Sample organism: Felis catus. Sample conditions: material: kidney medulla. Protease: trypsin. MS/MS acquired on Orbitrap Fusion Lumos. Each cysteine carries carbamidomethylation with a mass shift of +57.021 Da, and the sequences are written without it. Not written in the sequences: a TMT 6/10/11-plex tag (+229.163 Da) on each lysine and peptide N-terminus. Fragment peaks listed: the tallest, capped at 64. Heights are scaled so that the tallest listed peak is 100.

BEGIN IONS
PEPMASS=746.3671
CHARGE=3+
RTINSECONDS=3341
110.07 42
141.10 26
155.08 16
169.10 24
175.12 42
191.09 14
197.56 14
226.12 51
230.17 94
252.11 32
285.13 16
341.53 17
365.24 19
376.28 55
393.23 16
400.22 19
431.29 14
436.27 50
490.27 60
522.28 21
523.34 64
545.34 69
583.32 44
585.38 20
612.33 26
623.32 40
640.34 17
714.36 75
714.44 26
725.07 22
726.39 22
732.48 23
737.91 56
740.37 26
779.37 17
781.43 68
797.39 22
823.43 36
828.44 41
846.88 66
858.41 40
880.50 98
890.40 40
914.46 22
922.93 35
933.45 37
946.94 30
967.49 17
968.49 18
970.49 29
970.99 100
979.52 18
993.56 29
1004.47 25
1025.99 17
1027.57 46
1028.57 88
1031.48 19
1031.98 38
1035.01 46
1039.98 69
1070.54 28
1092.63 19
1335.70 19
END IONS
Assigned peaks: 230.17 whole tag; 545.34 y5; 846.88 b13++; 490.27 y8++; 175.12 y1; 890.40 b14++; 858.41 y16++; 1031.98 b17++; 823.43 y7; 922.93 y17++; 946.94 b15++; 740.37 parent-H2O+++; 797.39 b5; 522.28 b2; 365.24 a1; 779.37 b5-H2O; 393.23 b1
Best hit: YETSSTSASDRYDSLLGR
Certainty: 0.99
Other candidates: -
PTMs: only the fixed ones | Molecular formula: C91[13C]4H150N25[15N]O36 | Calculated monoisotopic mass: 2236.0811 Da | Explained intensity: 29% | Bond coverage: 9 of 17 | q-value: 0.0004 | From protein: Protein phosphatase 1 regulatory subunit (PPP1R12A, A0ABI7X3W1) | Residues: 889-906 | Protein's organism: Felis catus | Measured neutral mass: 2236.079 Da | Stretches of unproven order: T3-S5, T6-D10, Y12-D13, L16-G17